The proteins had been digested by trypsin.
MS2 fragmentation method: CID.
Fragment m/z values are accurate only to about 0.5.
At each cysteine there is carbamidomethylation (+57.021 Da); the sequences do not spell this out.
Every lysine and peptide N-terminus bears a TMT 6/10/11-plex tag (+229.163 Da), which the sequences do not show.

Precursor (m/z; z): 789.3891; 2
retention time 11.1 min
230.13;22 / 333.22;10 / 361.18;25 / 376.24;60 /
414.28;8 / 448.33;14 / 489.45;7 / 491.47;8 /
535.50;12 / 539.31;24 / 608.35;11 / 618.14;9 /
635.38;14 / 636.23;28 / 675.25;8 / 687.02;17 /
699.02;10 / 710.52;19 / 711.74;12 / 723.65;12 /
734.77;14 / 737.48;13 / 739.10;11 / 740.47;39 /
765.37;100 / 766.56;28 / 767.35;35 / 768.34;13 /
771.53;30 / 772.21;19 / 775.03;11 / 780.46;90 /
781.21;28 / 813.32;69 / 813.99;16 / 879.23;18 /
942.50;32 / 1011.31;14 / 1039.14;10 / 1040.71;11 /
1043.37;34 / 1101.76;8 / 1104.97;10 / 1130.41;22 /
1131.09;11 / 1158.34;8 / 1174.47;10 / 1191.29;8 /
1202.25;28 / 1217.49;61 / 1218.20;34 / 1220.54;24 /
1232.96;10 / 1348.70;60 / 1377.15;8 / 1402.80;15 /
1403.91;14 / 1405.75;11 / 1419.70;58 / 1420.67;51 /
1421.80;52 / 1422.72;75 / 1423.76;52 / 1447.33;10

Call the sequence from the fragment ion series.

The neutral mass of the precursor (m/z 789.3891, 2+) is 1576.764 Da.

y series, read from the C-terminus, starting from water plus a proton (19.018):
y1 376.24: +357.22 = K(+229.16)
y2 539.31: +163.07 = Y
y4 813.32: +274.01 = possibly C(+57.02) + N, or H + H
y5 942.50: +129.18 = E
y6 1043.37: +100.87 = T
y7 1130.41: +87.04 = S
y8 1217.49: +87.08 = S
End of the y ladder to MH+: 360.28 = M with the terminal +229.16

Stepping through the b ions from the N-terminus, beginning from a proton (1.007):
b1 361.18: +360.17 = M with the terminal +229.16
b(n) 636.23: +275.05 = possibly C(+57.02) + D, or F + Q, or M(+15.99) + Q
b(n) 765.37: +129.14 = E
b(n) 879.23: +113.86 = N
The whole peptide (MH+ - H2O) lies 680.53 above the last b ion, matching an open gap

b 879.23 plus y 539.31 differs from the neutral mass plus two protons by 160.24 = C(+57.02)

MSSTENCYK is the matched peptide, and its calculated mass is 1576.763 Da.

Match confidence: 0.99
Explained peaks:
* 765.37 = b5+
* 780.46 = parent-H2O++
* 813.32 = y4+
* 1217.49 = y8+
* 376.24 = y1+
* 1043.37 = y6+
* 942.50 = y5+
* 766.56 = b5+ isotope
* 636.23 = b4+
* 361.18 = b1+
* 539.31 = y2+
* 1130.41 = y7+
* 879.23 = b6+
* 1174.47 = a8+
* 333.22 = a1+